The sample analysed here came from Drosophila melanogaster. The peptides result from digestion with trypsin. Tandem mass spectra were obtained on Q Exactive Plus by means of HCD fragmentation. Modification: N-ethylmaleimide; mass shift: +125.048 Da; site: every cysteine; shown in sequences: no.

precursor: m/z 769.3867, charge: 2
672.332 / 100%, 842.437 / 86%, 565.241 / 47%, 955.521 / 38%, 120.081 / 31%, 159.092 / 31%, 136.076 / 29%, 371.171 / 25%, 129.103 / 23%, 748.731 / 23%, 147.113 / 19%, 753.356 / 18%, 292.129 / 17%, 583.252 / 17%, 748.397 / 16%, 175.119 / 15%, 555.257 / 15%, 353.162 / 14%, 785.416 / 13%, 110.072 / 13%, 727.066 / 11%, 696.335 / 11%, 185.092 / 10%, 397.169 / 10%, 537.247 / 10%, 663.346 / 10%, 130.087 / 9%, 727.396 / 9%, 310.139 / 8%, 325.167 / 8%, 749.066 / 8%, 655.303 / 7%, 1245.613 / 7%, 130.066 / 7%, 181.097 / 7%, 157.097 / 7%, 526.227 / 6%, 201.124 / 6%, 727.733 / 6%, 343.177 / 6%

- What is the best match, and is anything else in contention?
  [Gln->pyro-Glu]-QTPSWLGLPNNAEK [very high]

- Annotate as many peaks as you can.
  129.103 (y1-H2O) | 130.087 (y1-NH3) | 147.113 (y1) | 159.092 (immonium W) | 185.092 (a2) | 292.129 (b3-H2O) | 310.139 (b3) | 353.162 (internal PSW-H2O) | 371.171 (internal PSW) | 397.169 (b4) | 526.227 (internal PNNAE) | 555.257 (a5) | 565.241 (b5-H2O) | 583.252 (b5) | 655.303 (y6-NH3) | 663.346 (y12^2) | 672.332 (y6) | 696.335 (b6) | 753.356 (b7) | 785.416 (y7) | 842.437 (y8) | 955.521 (y9)

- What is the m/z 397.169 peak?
  The ion b4 accounts for m/z 397.169: the first 4 residues (QTPS), charge 1+.

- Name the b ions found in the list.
  b3, b4, b5, b6 and b7.